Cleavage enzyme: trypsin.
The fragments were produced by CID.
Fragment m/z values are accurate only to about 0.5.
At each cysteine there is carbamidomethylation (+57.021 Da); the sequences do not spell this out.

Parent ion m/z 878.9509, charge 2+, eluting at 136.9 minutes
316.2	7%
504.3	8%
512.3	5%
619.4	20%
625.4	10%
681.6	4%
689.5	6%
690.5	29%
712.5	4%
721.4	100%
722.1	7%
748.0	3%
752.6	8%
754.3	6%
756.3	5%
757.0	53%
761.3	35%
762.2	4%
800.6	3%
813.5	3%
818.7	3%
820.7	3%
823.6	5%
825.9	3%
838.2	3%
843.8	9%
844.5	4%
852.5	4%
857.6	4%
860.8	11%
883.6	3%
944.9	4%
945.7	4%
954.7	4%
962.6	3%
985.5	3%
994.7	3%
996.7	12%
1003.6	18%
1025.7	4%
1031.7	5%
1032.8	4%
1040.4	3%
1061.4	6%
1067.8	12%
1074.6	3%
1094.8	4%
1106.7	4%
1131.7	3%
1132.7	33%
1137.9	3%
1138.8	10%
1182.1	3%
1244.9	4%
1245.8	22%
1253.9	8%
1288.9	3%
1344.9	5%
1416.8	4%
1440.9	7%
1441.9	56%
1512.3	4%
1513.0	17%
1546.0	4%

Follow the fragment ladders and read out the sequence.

The neutral mass is 1755.887 Da for the 2+ precursor at m/z 878.9509.

The y-ion series, read from the C-terminus, with a start of 19.018 (water plus a proton):
y? 504.3: +485.3 = residues left unassigned
y? 619.4: +115.1 = D
y? 690.5: +71.1 = A
y? 761.3: +70.8 = A
y? 1003.6: +242.3 = a gap that may be E + L/I, or K/Q + N (this step gives no order)
y? 1132.7: +129.1 = E
y? 1245.8: +113.1 = L/I
y? 1344.9: +99.1 = V
y? 1441.9: +97.0 = P
y? 1513.0: +71.1 = A
Subtracting the last y ion from MH+: 243.9 = a gap that may be D + E, or F + P, or L/I + M, or M(+15.99) + P (this step gives no order)

b ladder, read from the N-terminal end, beginning with a proton (1.007):
b? 316.2: +315.2 = a gap that may be E + W (this step gives no order)
b? 512.3: +196.1 = a gap that may be P + V (this step gives no order)
b? 625.4: +113.1 = L/I
b? 883.6: +258.2 = a mass that would fit E + E
b? 996.7: +113.1 = L/I
b? 1067.8: +71.1 = A
b? 1138.8: +71.0 = A
b? 1253.9: +115.1 = D
b? 1416.8: +162.9 = Y
b? 1546.0: +129.2 = E
Last b ion to MH+ minus water: 192.9 = residues left unassigned

From b 883.6, y 1003.6 and the neutral mass: 129.3 = E

So far the sequence reads <243.9>APVLEELAADYE<192.9>, with masses in place of the unread parts. Any L could be I.

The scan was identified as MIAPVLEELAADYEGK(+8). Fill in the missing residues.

243.9 Da is MI, whose residues add up to 244.125.
192.9 Da is GK(+8), whose residues add up to 193.131.
Calculated mass 1755.884 Da; observed 1755.887 Da.

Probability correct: 0.99
Fragment assignments:
316.2 → b_3
504.3 → y_4
512.3 → b_5
619.4 → y_5
625.4 → b_6
690.5 → y_6
721.4 → y_13++
757.0 → y_14++
761.3 → y_7
762.2 → y_7 isotope
857.6 → y_8-NH3
883.6 → b_8
996.7 → b_9
1003.6 → y_9
1067.8 → b_10
1132.7 → y_10
1138.8 → b_11
1245.8 → y_11
1253.9 → b_12
1344.9 → y_12
1416.8 → b_13
1441.9 → y_13
1513.0 → y_14
1546.0 → b_14